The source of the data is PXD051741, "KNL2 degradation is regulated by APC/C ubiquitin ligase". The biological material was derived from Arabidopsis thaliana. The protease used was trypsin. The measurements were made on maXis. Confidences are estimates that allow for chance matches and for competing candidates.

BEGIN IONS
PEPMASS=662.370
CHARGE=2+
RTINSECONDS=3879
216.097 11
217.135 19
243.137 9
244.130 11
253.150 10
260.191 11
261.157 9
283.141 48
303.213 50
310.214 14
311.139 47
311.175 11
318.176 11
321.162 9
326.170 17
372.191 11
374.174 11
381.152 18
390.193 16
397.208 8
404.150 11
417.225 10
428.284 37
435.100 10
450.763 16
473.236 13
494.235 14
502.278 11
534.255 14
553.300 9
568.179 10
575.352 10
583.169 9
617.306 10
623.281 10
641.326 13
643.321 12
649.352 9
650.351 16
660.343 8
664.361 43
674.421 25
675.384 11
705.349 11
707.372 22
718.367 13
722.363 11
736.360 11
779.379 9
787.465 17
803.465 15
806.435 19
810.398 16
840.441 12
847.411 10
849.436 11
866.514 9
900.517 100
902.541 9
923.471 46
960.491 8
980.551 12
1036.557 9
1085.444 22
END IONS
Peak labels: 428.284 [y4], 575.352 [y5 +F], 674.421 [y6 +V], 803.465 [y7 +E], 900.517 [y8 +P], 450.763 [y8++], 311.139 [b2 +FY], 283.141 [a2], 326.170 [internal PEV], 473.236 [internal PEVF], 641.326 [internal PEVFPA]
Peptide call: FYIPEVFPALK 0.99
Modified residues: none
Molecular formula: C68H98N12O15
Calculated monoisotopic mass: 1322.7275 Da
Explained intensity: 32%
Bonds covered: 6 of 10
Neutral mass: 1322.725 Da